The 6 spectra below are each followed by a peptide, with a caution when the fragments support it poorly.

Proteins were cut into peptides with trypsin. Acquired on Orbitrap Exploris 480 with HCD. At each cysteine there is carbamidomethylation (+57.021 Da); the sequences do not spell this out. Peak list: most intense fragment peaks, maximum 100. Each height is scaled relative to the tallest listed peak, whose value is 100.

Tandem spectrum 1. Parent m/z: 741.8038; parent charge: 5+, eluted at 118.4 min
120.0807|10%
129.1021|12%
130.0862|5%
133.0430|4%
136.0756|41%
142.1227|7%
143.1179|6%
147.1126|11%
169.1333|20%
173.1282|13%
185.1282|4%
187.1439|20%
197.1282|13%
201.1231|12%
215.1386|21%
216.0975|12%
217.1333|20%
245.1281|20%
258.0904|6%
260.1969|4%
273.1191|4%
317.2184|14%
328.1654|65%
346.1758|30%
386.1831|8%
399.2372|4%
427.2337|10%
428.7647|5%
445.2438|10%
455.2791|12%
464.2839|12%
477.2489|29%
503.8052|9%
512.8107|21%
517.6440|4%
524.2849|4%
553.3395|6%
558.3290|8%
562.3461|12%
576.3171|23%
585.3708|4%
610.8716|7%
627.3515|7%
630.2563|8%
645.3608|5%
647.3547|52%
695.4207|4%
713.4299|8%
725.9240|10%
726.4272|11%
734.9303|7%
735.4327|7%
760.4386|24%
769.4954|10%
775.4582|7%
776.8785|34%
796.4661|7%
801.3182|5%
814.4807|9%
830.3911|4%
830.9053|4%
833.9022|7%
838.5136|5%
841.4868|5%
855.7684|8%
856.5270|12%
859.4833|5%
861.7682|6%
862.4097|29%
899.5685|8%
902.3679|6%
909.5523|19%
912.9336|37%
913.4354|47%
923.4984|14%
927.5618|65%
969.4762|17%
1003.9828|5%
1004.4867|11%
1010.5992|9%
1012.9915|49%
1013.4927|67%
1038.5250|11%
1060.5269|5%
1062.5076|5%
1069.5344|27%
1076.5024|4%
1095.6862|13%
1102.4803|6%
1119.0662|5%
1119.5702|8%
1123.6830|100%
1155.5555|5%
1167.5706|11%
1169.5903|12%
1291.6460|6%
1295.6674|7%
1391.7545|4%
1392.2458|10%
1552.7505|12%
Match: LTLTRLASAPVPFTVLSLTGNPCKEDYLAVCGLK (99%)
Modified residues: only the fixed ones | Elemental formula: C166H274N42O49S2 | Intensity explained: 88% | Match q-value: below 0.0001
Ions assigned: 147.1126 = y1, 260.1969 = y2, 317.2184 = y3, 477.2489 = y4, 576.3171 = y5, 647.3547 = y6, 760.4386 = y7, 923.4984 = y8, 1038.5250 = y9, 1167.5706 = y10, 1295.6674 = y11, 1552.7505 = y13, 776.8785 = y13 2+, 833.9022 = y14 2+, 862.4097 = y15 2+, 912.9336 = y16 2+, 969.4762 = y17 2+, 1012.9915 = y18 2+, 1069.5344 = y19 2+, 1119.0662 = y20 2+, 1169.5903 = y21 2+, 1291.6460 = y23 2+, 215.1386 = b2, 585.3708 = b5, 769.4954 = b7, 856.5270 = b8, 428.7647 = b8 2+, 927.5618 = b9, 464.2839 = b9 2+, 512.8107 = b10 2+, 1123.6830 = b11, 562.3461 = b11 2+, 610.8716 = b12 2+, 734.9303 = b14 2+, 1391.7545 = b26 2+, 129.1021 = y1-H2O, 130.0862 = y1-NH3, 1003.9828 = y18-H2O 2+, 1004.4867 = y18-NH3 2+, 1060.5269 = y19-H2O 2+, 197.1282 = b2-H2O, 838.5136 = b8-H2O, 909.5523 = b9-H2O, 455.2791 = b9-H2O 2+, 503.8052 = b10-H2O 2+, 553.3395 = b11-H2O 2+, 725.9240 = b14-H2O 2+, 775.4582 = b15-H2O 2+, 187.1439 = a2, 899.5685 = a9, 1095.6862 = a11, 173.1282 = int(TV-CO), 185.1282 = int(LA), 201.1231 = int(TV), 217.1333 = int(PF-CO), 245.1281 = int(PF), 258.0904 = int(PC), 273.1191 = int(TGN), 328.1654 = int(PFT-H2O), 346.1758 = int(PFT), 386.1831 = int(PCK), 445.2438 = int(VPFT), 558.3290 = int(PFTVL), 630.2563 = int(PCKED), 645.3608 = int(PFTVLS), 120.0807 = imm(F), 133.0430 = imm(C(cam)), 136.0756 = imm(Y), 726.4272 = b14-H2O 2+ isotope, 735.4327 = b14 2+ isotope, 913.4354 = y16 2+ isotope, 1013.4927 = y18 2+ isotope, 1119.5702 = y20 2+ isotope, 1392.2458 = b26 2+ isotope

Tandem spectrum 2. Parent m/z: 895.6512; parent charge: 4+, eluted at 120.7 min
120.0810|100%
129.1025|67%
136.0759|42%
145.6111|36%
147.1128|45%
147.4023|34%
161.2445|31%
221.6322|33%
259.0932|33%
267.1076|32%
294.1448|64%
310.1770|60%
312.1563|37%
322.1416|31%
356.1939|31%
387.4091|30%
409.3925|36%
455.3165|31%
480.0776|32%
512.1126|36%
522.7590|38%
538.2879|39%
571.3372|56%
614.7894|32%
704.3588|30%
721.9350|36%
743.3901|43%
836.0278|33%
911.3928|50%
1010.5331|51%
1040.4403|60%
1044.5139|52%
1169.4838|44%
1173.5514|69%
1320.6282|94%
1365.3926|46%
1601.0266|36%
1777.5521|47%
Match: MRGLLGDATEEFIESLDSTTDEEEDEEEVYK (90%)
Modified residues: none | Elemental formula: C150H231N35O64S | Intensity explained: 53% | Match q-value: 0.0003
Ions assigned: 147.1128 = y1, 310.1770 = y2, 538.2879 = y4, 911.3928 = y7, 1040.4403 = y8, 1169.4838 = y9, 571.3372 = b5, 743.3901 = b7, 1044.5139 = b10, 522.7590 = b10 2+, 1173.5514 = b11, 1320.6282 = b12, 129.1025 = y1-H2O, 259.0932 = int(EE), 120.0810 = imm(F), 136.0759 = imm(Y)

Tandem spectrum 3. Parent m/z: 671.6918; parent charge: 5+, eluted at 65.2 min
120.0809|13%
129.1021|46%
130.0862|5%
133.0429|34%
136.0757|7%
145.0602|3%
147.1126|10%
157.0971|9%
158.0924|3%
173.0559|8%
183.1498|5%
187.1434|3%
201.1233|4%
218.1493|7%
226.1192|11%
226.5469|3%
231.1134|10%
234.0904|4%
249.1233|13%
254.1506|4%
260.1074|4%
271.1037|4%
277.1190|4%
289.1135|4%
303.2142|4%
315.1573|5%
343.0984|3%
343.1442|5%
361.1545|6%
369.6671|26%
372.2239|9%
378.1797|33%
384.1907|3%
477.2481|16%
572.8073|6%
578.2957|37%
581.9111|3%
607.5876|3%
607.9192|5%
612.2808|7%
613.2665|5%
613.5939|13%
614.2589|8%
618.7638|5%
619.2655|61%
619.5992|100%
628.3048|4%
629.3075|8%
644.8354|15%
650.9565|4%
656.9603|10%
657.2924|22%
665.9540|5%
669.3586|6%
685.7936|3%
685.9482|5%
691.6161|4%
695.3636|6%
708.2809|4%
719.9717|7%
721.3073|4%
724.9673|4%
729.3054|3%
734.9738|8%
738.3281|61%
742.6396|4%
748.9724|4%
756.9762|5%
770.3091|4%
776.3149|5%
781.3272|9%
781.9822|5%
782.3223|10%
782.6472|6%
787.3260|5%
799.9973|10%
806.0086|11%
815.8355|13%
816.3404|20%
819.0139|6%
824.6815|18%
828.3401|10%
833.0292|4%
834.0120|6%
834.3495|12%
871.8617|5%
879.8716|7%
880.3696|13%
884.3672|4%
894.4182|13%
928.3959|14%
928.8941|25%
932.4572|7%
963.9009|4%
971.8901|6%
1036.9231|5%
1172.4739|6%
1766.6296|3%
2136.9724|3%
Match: EFMNQHWYHCHTCKMVDGVGVCTVCAK (90%)
Modified residues: only the fixed ones | Elemental formula: C142H212N42O41S6 | Intensity explained: 34% | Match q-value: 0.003
Ions assigned: 147.1126 = y1, 218.1493 = y2, 378.1797 = y3, 477.2481 = y4, 578.2957 = y5, 738.3281 = y6, 369.6671 = y6 2+, 894.4182 = y8, 277.1190 = b2, 787.3260 = b6, 129.1021 = y1-H2O, 130.0862 = y1-NH3, 201.1233 = y2-NH3, 361.1545 = y3-NH3, 721.3073 = y6-NH3, 708.2809 = b10-H2O 2+, 971.8901 = b14-NH3 2+, 1172.4739 = b18-H2O 2+, 249.1233 = a2, 120.0809 = imm(F), 133.0429 = imm(C(cam)), 136.0757 = imm(Y)

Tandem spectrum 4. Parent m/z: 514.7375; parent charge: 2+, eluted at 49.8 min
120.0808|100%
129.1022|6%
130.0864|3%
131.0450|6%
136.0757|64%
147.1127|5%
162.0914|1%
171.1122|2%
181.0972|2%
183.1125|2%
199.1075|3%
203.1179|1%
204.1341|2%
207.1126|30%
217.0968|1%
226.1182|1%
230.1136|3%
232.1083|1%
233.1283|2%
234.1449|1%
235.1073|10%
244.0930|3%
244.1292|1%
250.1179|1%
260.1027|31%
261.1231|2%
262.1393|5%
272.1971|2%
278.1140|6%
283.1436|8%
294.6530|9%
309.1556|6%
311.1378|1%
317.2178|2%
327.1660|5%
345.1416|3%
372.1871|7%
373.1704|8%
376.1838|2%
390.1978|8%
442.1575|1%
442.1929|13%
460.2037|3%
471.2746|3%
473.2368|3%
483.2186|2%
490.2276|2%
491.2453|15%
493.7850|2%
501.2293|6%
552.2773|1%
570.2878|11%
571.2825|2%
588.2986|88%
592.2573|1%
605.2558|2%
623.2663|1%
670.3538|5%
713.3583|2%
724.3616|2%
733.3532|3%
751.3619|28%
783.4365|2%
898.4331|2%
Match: no confident match

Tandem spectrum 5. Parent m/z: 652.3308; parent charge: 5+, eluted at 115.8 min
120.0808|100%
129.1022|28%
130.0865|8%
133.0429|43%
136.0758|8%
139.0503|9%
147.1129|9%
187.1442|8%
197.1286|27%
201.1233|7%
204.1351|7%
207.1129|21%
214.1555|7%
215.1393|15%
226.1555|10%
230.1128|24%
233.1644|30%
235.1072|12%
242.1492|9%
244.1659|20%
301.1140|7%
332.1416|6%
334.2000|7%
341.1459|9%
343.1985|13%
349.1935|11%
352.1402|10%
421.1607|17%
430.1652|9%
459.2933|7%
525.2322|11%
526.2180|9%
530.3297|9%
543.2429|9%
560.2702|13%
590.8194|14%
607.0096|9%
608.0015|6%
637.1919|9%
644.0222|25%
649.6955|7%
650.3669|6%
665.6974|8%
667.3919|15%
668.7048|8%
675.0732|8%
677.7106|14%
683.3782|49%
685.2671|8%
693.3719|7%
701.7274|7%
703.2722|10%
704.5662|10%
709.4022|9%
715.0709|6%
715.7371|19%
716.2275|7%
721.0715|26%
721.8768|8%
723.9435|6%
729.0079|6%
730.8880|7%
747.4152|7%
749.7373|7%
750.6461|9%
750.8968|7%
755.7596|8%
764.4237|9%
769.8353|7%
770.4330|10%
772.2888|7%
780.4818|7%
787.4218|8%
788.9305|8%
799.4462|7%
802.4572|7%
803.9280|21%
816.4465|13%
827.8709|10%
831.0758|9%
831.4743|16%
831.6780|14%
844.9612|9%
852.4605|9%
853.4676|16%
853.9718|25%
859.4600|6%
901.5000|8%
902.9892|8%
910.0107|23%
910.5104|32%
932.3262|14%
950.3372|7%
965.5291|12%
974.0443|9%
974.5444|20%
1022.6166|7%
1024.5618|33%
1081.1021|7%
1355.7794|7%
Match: QLEGDCCSFITQLVNHFWK(gg)LHASKPK (90%)
Modified residues: a diglycine remnant of ubiquitin on K19 | Elemental formula: C145H221N41O41S2 | Intensity explained: 59% | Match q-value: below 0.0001
Ions assigned: 147.1129 = y1, 244.1659 = y2, 459.2933 = y4, 530.3297 = y5, 667.3919 = y6, 334.2000 = y6 2+, 780.4818 = y7, 1022.6166 = y8, 803.9280 = y12 2+, 853.4676 = y13 2+, 910.0107 = y14 2+, 607.0096 = y14 3+, 974.0443 = y15 2+, 649.6955 = y15 3+, 1024.5618 = y16 2+, 683.3782 = y16 3+, 1081.1021 = y17 2+, 721.0715 = y17 3+, 852.4605 = y20 3+, 242.1492 = b2, 543.2429 = b5, 703.2722 = b6, 950.3372 = b8, 129.1022 = y1-H2O, 130.0865 = y1-NH3, 226.1555 = y2-H2O, 650.3669 = y6-NH3, 844.9612 = y13-NH3 2+, 901.5000 = y14-NH3 2+, 965.5291 = y15-NH3 2+, 525.2322 = b5-H2O, 526.2180 = b5-NH3, 685.2671 = b6-H2O, 932.3262 = b8-H2O, 214.1555 = a2, 343.1985 = a3, 187.1442 = int(IT-CO), 197.1286 = int(IT-H2O), 207.1129 = int(SF-CO), 215.1393 = int(IT), 230.1128 = int(TQ), 235.1072 = int(SF), 120.0808 = imm(F), 133.0429 = imm(C(cam)), 853.9718 = y13 2+ isotope, 910.5104 = y14 2+ isotope

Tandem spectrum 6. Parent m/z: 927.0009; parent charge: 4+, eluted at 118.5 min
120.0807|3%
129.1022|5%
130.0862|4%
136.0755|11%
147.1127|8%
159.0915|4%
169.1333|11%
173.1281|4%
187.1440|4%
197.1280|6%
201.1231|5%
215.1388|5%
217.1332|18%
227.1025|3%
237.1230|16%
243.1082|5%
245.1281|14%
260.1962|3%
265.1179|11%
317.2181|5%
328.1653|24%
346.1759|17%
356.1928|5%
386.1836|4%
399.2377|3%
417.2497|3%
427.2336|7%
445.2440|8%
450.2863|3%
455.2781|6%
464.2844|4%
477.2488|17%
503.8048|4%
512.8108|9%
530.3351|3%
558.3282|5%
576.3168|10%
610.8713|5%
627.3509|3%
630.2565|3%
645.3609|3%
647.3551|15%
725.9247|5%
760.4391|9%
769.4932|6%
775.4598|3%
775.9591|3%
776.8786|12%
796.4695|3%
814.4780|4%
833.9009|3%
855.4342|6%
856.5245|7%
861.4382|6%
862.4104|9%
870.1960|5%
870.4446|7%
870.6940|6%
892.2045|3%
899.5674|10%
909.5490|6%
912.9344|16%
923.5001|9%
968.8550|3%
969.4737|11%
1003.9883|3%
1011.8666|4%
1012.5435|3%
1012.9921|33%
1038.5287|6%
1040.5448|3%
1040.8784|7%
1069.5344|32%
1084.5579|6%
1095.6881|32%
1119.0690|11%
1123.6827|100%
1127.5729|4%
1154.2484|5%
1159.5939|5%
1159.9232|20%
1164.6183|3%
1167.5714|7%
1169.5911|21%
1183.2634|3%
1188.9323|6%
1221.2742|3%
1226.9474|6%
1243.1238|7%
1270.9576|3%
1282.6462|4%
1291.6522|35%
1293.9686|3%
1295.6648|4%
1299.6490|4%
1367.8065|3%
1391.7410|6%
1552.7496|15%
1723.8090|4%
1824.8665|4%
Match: LTLTRLASAPVPFTVLSLTGNPCKEDYLAVCGLK (99%)
Modified residues: only the fixed ones | Elemental formula: C166H274N42O49S2 | Intensity explained: 77% | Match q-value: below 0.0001
Ions assigned: 147.1127 = y1, 260.1962 = y2, 317.2181 = y3, 477.2488 = y4, 576.3168 = y5, 647.3551 = y6, 760.4391 = y7, 923.5001 = y8, 1038.5287 = y9, 1167.5714 = y10, 1295.6648 = y11, 1552.7496 = y13, 776.8786 = y13 2+, 833.9009 = y14 2+, 1723.8090 = y15, 862.4104 = y15 2+, 1824.8665 = y16, 912.9344 = y16 2+, 969.4737 = y17 2+, 1012.9921 = y18 2+, 1069.5344 = y19 2+, 1119.0690 = y20 2+, 1169.5911 = y21 2+, 1243.1238 = y22 2+, 1291.6522 = y23 2+, 861.4382 = y23 3+, 1040.8784 = y29 3+, 215.1388 = b2, 769.4932 = b7, 856.5245 = b8, 464.2844 = b9 2+, 512.8108 = b10 2+, 1123.6827 = b11, 610.8713 = b12 2+, 1367.8065 = b13, 1391.7410 = b26 2+, 129.1022 = y1-H2O, 130.0862 = y1-NH3, 1003.9883 = y18-H2O 2+, 1282.6462 = y23-H2O 2+, 197.1280 = b2-H2O, 909.5490 = b9-H2O, 455.2781 = b9-H2O 2+, 503.8048 = b10-H2O 2+, 725.9247 = b14-H2O 2+, 775.4598 = b15-H2O 2+, 187.1440 = a2, 1095.6881 = a11, 173.1281 = int(TV-CO), 201.1231 = int(TV), 217.1332 = int(PF-CO), 245.1281 = int(PF), 328.1653 = int(PFT-H2O), 346.1759 = int(PFT), 386.1836 = int(PCK), 445.2440 = int(VPFT), 558.3282 = int(PFTVL), 630.2565 = int(PCKED), 645.3609 = int(PFTVLS), 120.0807 = imm(F), 136.0755 = imm(Y), 775.9591 = b15-H2O 2+ isotope